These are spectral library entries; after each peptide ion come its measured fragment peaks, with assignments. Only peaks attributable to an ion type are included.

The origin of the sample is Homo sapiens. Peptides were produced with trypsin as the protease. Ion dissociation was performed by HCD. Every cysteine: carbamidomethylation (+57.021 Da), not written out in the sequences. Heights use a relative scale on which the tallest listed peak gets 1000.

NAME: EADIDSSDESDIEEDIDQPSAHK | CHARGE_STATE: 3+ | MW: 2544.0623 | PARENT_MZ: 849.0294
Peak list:
110.071,48 imm H
173.092,255 a2
183.076,291 b2-H2O
201.086,69 b2
201.123,433 DI-CO internal
203.066,117 DS internal
229.117,114 DI internal
245.076,65 DE internal
284.172,98 y2
298.102,623 b3-H2O
316.113,468 b3
344.143,108 DID internal
411.189,124 b4-H2O
539.293,1000 y5
650.327,293 y6-NH3
667.347,137 y6
748.839,98 y13²⁺
782.378,299 y7
792.370,112 y14²⁺
856.879,69 y15²⁺
895.459,241 y8
914.396,85 y16²⁺
957.911,336 y17²⁺
1001.423,120 y18²⁺
1010.480,446 y9
1049.929,131 y19-H2O²⁺
1058.938,709 y19²⁺
1139.524,324 y10
1268.568,601 y11
1381.664,92 y12
Confidence in the match: 0.99

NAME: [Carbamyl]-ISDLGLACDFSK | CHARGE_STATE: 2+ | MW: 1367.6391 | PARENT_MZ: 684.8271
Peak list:
129.102,1000 a1
130.086,39 y1-NH3
133.043,58 imm C(cam)
147.113,96 y1
157.097,542 b1
171.113,55 LG internal
201.123,89 DL-CO internal
203.066,32 SD internal
216.135,46 a2
226.119,52 b2-H2O
229.119,47 DL internal
232.075,73 AC internal
234.145,191 y2
235.108,32 FS internal
242.151,49 GLA internal
244.129,104 b2
276.064,109 CD internal
286.141,65 DLG internal
298.140,80 SDL-H2O internal
316.150,162 SDL internal
341.145,225 b3-H2O
347.102,157 ACD internal
359.156,264 b3
363.204,37 y3-H2O
373.172,114 SDLG internal
381.214,183 y3
423.135,67 CDF internal
444.246,34 a4
472.239,78 b4
478.234,36 y4-H2O
494.173,45 ACDF internal
496.240,153 y4
529.266,86 b5
656.272,333 y5
709.303,47 y6-H2O
727.308,482 y6
840.395,147 y7
897.414,520 y8
1010.499,178 y9
1125.518,85 y10
1212.557,190 y11
Confidence in the match: 0.99

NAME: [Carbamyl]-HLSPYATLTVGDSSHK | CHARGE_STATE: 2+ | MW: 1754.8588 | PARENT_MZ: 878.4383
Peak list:
129.102,595 y1-H2O
130.086,52 y1-NH3
147.113,145 y1
153.077,557 a1
181.072,998 b1
266.161,184 a2
284.172,139 y2
294.156,793 b2
332.160,123 PYA internal
353.193,92 a3
363.177,100 b3-H2O
371.204,91 y3
381.188,403 b3
419.192,52 SPYA internal
433.208,63 PYAT internal
458.235,233 y4
573.264,62 y5
612.275,50 y6-H2O
630.284,442 y6
711.343,49 y7-H2O
729.352,185 y7
830.400,349 y8
943.484,217 y9
1044.531,275 y10
1097.565,49 y11-H2O
1115.571,211 y11
1278.630,117 y12
1357.674,204 y13-H2O
1375.685,1000 y13
1444.710,150 y14-H2O
1462.717,515 y14
1575.801,191 y15
Confidence in the match: 0.99

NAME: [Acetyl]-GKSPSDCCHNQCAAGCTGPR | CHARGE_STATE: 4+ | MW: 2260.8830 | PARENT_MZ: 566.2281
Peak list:
175.118,65 y1
210.124,147 b2-H2O
228.134,106 b2
255.147,96 y2-NH3
272.172,72 y2
315.165,91 b3
329.193,265 y3
430.242,508 y4
438.510,107 b11³⁺
590.271,320 y5
647.294,1000 y6
657.252,127 b11²⁺
718.329,857 y7
789.364,133 y8
Confidence in the match: 0.99

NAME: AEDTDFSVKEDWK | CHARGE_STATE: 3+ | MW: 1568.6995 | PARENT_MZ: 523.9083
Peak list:
120.081,207 imm F
129.103,368 y1-H2O
130.086,138 y1-NH3
147.113,221 y1
159.092,181 imm W
173.093,972 a2
189.087,114 DT-CO internal
199.072,236 DT-H2O internal
201.087,425 b2
217.082,125 DT internal
227.067,52 ED-H2O internal
235.109,99 FS internal
245.078,44 ED internal
314.099,157 DTD-H2O internal
315.182,31 y2-H2O
316.166,193 y2-NH3
332.112,153 DTD internal
333.193,1000 y2
373.173,181 KED internal
431.195,35 y3-NH3
448.219,87 y3
519.768,42 y8²⁺
577.267,145 y4
688.328,36 y5-NH3
705.361,158 y5
804.423,88 y6
891.467,196 y7
Confidence in the match: 0.99